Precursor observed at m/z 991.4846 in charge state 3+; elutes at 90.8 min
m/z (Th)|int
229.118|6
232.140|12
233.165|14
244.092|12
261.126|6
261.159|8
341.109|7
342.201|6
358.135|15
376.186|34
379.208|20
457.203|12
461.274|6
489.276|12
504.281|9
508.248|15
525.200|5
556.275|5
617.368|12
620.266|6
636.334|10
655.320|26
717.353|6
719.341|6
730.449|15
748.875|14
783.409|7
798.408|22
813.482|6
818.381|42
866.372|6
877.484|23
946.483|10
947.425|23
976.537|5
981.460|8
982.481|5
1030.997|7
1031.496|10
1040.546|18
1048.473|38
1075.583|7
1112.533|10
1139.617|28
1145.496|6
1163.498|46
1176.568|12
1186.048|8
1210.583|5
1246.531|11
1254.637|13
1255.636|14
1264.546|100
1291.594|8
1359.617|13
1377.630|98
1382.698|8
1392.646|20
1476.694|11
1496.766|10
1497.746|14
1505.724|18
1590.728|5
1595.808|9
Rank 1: KIFDLLM(ox)YVDQNVLTDTEYFEFGR [99%]
PTMs: oxidation on M7
Calculated monoisotopic mass: 2971.4314 Da
Precursor error: +0.2 ppm
Backbone bonds with an ion: 19 of 23
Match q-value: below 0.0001
Stretches of unproven order: K1-D4, G23-R24
Peak assignments:
y10: 1264.55
y11: 1377.63
y9: 1163.50
y6: 818.38
y8: 1048.47
int. IFD: 376.19
b9: 1139.62
y5: 655.32
b7: 877.48
y7: 947.43
b13^2+: 798.41
y3: 379.21
b8: 1040.55
y4: 508.25
b6: 730.45
int. DQN: 358.14
b10 isotope: 1255.64
int. IF-CO: 233.17
b12^2+: 748.88
b10: 1254.64
y11-H2O: 1359.62
int. VDQN: 457.20
y2: 232.14
b5: 617.37
int. DQ: 244.09
y10-H2O: 1246.53
y12: 1476.69
b13: 1595.81
b4: 504.28
int. IF: 261.16
b11: 1382.70
int. LM(ox): 261.13
int. DL: 229.12
b7-CH4SO: 813.48
y9-H2O: 1145.50
int. DLL: 342.20
int. M(ox)YVD: 525.20
y13: 1590.73

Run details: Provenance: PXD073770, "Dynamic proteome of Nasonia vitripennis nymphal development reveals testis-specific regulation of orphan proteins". Organism(s): Nasonia vitripennis. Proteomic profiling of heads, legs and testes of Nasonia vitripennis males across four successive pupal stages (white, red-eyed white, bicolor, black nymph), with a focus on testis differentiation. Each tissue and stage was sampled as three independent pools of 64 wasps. Peptides were generated by digestion with trypsin. Spectra were acquired on Q Exactive HF.